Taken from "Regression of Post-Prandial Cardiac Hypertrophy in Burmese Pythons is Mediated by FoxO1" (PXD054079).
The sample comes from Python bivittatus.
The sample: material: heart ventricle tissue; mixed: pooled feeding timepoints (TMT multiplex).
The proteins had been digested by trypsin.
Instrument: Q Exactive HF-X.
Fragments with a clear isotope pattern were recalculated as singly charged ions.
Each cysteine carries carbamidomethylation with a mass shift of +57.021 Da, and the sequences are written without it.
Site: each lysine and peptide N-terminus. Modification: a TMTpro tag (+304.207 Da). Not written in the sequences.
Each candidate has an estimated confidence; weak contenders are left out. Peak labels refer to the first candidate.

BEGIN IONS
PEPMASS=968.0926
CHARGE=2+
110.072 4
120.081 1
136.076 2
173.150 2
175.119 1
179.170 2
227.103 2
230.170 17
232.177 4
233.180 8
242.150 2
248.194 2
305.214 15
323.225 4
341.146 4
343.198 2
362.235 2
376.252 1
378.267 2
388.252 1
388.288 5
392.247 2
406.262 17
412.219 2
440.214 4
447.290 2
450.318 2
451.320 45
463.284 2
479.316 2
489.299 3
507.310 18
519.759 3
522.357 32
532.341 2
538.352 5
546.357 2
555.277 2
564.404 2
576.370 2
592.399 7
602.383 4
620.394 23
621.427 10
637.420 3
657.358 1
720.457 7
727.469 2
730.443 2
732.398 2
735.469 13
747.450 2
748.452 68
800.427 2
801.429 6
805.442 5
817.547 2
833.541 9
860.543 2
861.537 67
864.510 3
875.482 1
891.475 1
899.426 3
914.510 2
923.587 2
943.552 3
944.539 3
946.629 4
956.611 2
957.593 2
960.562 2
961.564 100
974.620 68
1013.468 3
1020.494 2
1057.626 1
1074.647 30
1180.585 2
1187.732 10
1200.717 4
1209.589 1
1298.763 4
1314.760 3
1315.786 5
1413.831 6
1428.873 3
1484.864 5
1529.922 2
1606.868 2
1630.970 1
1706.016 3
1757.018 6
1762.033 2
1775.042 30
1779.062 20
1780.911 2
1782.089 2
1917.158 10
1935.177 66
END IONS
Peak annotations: 451.320 (y1), 522.357 (y2), 621.427 (y3), 735.469 (y4), 864.510 (y5), 961.564 (y6), 1074.647 (y7), 1187.732 (y8), 1315.786 (y9), 1428.873 (y10), 1529.922 (y11), 406.262 (b1), 507.310 (b2), 620.394 (b3), 748.452 (b4), 861.537 (b5), 974.620 (b6), 1200.717 (b8), 1314.760 (b9), 1413.831 (b10), 1484.864 (b11), 943.552 (y6-H2O), 944.539 (y6-NH3), 1057.626 (y7-NH3), 1298.763 (y9-NH3), 489.299 (b2-H2O), 602.383 (b3-H2O), 730.443 (b4-H2O), 956.611 (b6-H2O), 957.593 (b6-NH3), 378.267 (a1), 479.316 (a2), 592.399 (a3), 720.457 (a4), 833.541 (a5), 946.629 (a6), 1935.177 (precursor), 227.103 (int(PE)), 242.150 (int(LQ)), 341.146 (int(PEN)), 343.198 (int(TLQ)), 440.214 (int(PENV)), 305.214 (cleaved tag)
Top candidate: TTLQILPENVAK
Est. probability: 99%
Chemical formula: C75[13C]14H153N17[15N]4O25
Calculated mass: 1934.1698 Da
Error: +0.5 ppm
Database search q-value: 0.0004
Organism: Python bivittatus
Precursor neutral mass: 1934.171 Da